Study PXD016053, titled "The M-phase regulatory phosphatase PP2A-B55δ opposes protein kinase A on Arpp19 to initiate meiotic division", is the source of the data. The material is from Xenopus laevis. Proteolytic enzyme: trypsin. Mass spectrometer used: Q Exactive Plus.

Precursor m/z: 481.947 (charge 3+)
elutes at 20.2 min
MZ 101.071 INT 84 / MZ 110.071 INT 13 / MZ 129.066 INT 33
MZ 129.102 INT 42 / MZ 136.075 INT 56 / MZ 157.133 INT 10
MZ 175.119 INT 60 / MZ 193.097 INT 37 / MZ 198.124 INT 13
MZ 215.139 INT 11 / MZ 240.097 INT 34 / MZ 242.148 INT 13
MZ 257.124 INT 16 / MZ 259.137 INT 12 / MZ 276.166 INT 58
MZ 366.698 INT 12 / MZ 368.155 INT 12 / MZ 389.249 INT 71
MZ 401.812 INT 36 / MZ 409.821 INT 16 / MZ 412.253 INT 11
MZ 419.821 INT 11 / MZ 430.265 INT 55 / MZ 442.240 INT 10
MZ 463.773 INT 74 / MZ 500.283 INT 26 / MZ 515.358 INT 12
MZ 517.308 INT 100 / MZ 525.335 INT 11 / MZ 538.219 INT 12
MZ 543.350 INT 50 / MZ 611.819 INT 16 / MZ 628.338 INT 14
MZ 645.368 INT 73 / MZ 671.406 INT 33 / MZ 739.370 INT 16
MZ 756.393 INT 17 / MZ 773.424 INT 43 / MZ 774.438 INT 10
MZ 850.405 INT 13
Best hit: KSTILQQQQLTR, 99%
Monoisotopic mass: 1442.8205 Da
Bonds covered: 8 of 11
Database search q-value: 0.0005
Precursor neutral mass: 1442.819 Da
Labelled peaks: 175.119 -> y1+, 276.166 -> y2+, 389.249 -> y3+, 517.308 -> y4+, 645.368 -> y5+, 773.424 -> y6+, 430.265 -> b4+, 543.350 -> b5+, 671.406 -> b6+, 259.137 -> y2-NH3+, 500.283 -> y4-NH3+, 628.338 -> y5-NH3+, 756.393 -> y6-NH3+, 442.240 -> y7-H2O++, 198.124 -> b2-H2O+, 412.253 -> b4-H2O+, 525.335 -> b5-H2O+, 215.139 -> int(TI), 242.148 -> int(LQ), 257.124 -> int(QQ), 101.071 -> Q immonium